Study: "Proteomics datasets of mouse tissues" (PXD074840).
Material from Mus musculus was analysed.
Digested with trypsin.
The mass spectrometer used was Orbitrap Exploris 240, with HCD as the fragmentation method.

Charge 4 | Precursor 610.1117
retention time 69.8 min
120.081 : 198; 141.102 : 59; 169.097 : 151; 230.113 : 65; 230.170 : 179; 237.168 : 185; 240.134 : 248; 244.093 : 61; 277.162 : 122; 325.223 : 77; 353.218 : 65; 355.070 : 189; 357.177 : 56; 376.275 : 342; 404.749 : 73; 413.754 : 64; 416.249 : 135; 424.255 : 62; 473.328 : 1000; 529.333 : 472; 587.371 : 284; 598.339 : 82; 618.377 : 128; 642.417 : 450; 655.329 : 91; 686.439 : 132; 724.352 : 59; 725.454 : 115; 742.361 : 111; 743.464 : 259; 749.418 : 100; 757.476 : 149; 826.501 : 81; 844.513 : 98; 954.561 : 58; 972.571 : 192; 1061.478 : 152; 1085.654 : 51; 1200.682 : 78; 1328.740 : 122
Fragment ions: y(1) at 376.275; y(2) at 473.328; y(2)^2+ at 237.168; y(3) at 587.371; y(4) at 686.439; y(5) at 757.476; b(1) at 416.249; b(2) at 529.333; b(3) at 642.417; b(4) at 743.464; b(5) at 844.513; b(6) at 972.571; b(7) at 1085.654; b(8) at 1200.682; b(9) at 1328.740; b(4)-18 at 725.454; b(5)-18 at 826.501; b(6)-18 at 954.561; int(PA-28) at 141.102; int(PA) at 169.097; int(TQ) at 230.113; int(PAA) at 240.134; int(DQ) at 244.093; int(PAAI) at 353.218; int(QLD) at 357.177; int(PAAIA) at 424.255; intact tag at 230.170
Peptide call: [TMT6plex]-WLITTQLDQPAAIAVNPK[TMT6plex]
Reliability: 0.99
Competing matches: -
PTMs: a TMT 6/10/11-plex tag on the N-terminus and a TMT 6/10/11-plex tag on K18
Formula: C107[13C]8H187N25[15N]2O30
Calculated monoisotopic mass: 2436.4146 Da
Precursor error: +1.3 ppm
Matched intensity: 78%
Cleavages seen: 14 of 17
Species: Mus musculus
Precursor neutral mass: 2436.418 Da
Likely interfering peptide: [TMT6plex]-YFDSFGDLSSASAIMGNAK[TMT6plex]/4 at m/z 610.56, with y(4) at 618.377; b(3) at 655.329; b(4) at 742.361; y(5) at 749.418; b(7) at 1061.478